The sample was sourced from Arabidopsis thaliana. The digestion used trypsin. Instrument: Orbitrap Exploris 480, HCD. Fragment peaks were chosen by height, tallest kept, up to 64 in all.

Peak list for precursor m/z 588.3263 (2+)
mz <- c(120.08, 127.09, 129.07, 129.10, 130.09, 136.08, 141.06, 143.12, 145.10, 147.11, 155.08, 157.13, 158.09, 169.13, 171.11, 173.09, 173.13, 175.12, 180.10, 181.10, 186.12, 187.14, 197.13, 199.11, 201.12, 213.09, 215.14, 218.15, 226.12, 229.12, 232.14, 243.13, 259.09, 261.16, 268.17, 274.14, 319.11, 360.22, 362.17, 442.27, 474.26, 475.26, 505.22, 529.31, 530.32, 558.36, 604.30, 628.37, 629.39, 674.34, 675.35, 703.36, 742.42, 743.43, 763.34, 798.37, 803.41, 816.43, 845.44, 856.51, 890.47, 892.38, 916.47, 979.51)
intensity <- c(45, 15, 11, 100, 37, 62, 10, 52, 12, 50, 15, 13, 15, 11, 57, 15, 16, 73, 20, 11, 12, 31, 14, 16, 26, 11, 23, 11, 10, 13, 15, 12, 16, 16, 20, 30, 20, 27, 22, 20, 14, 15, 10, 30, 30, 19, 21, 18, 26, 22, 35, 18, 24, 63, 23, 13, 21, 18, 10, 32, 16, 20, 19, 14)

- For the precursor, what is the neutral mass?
  The calculation (m/z − 1.00728) × 2 returns 1174.638 Da.

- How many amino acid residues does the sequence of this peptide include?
  It contains 12 residues.

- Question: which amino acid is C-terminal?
  K, that is, lysine.

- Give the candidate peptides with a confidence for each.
  ATLM[+15.9949]NAVVAAAK
ID confidence: 99%
Other possibilities: none close

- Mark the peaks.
  y1 147.11, y2 218.15, y4 360.22, y6 558.36, y7 629.39, y8 743.43, y9 890.47, b2 173.09, b8 816.43, y1-H2O 129.10, y1-NH3 130.09, y2-NH3 201.12, y5-NH3 442.27, b2-H2O 155.08, b3-H2O 268.17, a2 145.10, int TLM[+15.9949] 362.17

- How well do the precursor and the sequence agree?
  The computed m/z is 588.3263; the error is therefore 0.0 ppm.